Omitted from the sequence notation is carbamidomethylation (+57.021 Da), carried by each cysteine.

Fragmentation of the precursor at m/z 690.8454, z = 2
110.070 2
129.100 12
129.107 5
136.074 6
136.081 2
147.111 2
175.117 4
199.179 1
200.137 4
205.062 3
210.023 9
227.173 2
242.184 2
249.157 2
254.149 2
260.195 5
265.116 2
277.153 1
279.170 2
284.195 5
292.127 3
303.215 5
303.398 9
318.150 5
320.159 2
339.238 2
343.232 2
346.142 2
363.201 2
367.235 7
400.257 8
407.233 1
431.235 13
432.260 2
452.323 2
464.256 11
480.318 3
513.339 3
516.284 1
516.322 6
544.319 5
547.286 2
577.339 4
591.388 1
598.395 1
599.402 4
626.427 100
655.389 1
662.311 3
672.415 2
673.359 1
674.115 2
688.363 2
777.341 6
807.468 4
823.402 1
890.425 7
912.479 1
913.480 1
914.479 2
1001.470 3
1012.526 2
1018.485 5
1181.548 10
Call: AKYQLDDDASVR (99%)
Mods: none | Formula: C58H93N17O22 | Monoisotopic mass: 1379.6681 Da | Share of listed intensity explained: 16% | Cleavages seen: 8 of 11 | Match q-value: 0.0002 | Protein match: Voltage-dependent anion-selective channel (porin, Q94920) | Measured neutral mass: 1379.676 Da | Termini: one end was not made by the enzyme | Order not shown by the fragments: A1-K2, A9-V11
Labelled peaks: imm Y 136.074; y1 175.117; b2 200.137; b3 363.201; y4 432.260; y5 547.286; y6 662.311; y7 777.341; y8 890.425; y9-NH3 1001.470; y9 1018.485; y10 1181.548

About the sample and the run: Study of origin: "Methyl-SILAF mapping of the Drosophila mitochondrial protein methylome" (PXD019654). Material from Drosophila melanogaster was analysed. Peptides were generated by digestion with trypsin. Ion dissociation was performed by HCD.